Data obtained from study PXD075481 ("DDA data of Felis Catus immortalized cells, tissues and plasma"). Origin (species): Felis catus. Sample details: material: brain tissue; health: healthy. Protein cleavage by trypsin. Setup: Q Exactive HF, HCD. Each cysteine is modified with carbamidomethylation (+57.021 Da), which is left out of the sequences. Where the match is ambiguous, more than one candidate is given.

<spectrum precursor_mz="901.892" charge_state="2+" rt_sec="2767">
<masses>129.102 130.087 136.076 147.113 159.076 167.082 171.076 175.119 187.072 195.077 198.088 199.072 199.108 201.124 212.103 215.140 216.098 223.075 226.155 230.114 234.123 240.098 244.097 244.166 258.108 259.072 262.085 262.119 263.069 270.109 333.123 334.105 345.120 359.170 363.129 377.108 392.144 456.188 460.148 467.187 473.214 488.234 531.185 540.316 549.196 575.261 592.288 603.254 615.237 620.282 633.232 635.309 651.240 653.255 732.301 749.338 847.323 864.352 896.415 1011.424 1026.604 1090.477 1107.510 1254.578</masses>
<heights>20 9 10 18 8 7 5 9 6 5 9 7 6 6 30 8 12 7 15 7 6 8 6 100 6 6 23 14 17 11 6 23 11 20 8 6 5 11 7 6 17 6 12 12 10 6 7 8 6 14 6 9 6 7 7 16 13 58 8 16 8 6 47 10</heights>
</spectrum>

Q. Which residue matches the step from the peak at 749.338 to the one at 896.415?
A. They sit 147.077 apart, and that matches phenylalanine (F) (residue mass 147.068).

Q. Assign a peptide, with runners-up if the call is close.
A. ADM[Oxidation]NTFPNFNFEDPK [high, 99%]

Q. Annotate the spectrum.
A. 129.102: y(1)-H2O | 130.087: y(1)-NH3 | 147.113: y(1) | 159.076: a(2) | 187.072: b(2) | 226.155: y(2)-H2O | 244.166: y(2) | 270.109: b(3)-CH4SO | 334.105: b(3) | 359.170: int FPN | 392.144: int FED | 473.214: int PNFN | 488.234: y(4) | 531.185: b(5)-H2O | 549.196: b(5) | 620.282: int PNFNF | 635.309: y(5) | 749.338: y(6) | 896.415: y(7) | 1090.477: y(9)-NH3 | 1107.510: y(9) | 1254.578: y(10)

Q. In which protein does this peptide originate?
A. ATP synthase peripheral stalk subunit F6, mitochondrial (ATP5PF, A0ABI7YEX0), residues 98 to 112.